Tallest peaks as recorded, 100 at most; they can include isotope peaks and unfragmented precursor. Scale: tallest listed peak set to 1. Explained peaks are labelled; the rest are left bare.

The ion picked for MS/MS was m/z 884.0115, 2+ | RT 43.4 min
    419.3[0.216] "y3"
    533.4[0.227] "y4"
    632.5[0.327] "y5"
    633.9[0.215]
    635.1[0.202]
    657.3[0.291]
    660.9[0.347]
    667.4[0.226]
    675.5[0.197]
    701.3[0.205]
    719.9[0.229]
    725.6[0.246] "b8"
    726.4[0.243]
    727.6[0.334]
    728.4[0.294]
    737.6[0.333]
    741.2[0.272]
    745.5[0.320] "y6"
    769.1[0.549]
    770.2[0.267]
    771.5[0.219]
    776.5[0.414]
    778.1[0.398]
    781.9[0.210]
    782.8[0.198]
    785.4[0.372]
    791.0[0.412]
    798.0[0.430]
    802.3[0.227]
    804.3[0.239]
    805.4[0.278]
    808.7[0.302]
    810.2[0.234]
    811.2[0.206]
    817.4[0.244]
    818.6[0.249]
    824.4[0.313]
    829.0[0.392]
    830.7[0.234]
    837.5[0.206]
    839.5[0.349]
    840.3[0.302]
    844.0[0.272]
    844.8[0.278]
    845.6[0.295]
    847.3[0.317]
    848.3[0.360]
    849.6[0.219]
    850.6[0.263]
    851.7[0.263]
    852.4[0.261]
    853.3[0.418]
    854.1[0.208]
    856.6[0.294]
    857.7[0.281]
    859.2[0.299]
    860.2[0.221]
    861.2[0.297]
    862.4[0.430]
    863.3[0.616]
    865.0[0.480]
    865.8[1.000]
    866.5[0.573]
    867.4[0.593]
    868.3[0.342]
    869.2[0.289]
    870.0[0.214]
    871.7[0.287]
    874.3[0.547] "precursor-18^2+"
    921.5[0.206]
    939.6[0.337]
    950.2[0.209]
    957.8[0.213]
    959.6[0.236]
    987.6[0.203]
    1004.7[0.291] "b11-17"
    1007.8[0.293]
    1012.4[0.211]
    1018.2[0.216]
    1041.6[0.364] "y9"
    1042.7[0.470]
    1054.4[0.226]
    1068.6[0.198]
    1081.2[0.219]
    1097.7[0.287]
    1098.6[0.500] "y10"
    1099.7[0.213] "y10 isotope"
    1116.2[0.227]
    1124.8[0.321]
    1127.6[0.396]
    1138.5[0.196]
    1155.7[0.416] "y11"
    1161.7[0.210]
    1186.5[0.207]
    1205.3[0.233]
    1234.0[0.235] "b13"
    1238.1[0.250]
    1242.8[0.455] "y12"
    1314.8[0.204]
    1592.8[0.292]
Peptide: LIILASGGPQALVNIMR picked at isotope +1 - 50%
Observed mass: 1766.008 Da (M+1 peak)

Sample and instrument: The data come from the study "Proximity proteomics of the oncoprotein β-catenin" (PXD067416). The sample material stems from Homo sapiens. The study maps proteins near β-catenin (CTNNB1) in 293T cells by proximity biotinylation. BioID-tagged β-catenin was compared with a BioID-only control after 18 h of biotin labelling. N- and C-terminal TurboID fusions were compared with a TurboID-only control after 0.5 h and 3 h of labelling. Sample details: strain: HEK293T; material: cells, streptavidin pull-down of biotinylated proteins; genotype: BioID-CTNNB1 fusion, transient; treatment: biotin; dose: 50 µM biotin; time: 18 h biotin labelling; medium: DMEM with 10% fetal bovine serum. Protein cleavage by trypsin. These are CID spectra acquired on LTQ Orbitrap Velos. The fragment scans are low resolution (about ±0.5 m/z).